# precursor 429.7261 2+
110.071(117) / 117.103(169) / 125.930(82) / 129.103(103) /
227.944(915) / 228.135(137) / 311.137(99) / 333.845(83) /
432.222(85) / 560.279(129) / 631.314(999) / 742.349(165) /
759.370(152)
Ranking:
#1 VQAQEQR - 99%
Modified residues: none
Precursor error: +2.5 ppm
Bond coverage: 4 of 6
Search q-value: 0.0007
Order taken from the database: E5-R7
Ion assignments: 631.314 = y5; 742.349 = y6-17; 759.370 = y6; 228.135 = b2; 560.279 = y4; 432.222 = y3

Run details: Species listed for the study: Mus musculus and Heterocephalus glaber. Sample conditions: extract: in-gel tryptic digest. Cleavage enzyme: trypsin. Spectra were recorded on Orbitrap Exploris 480 using HCD fragmentation.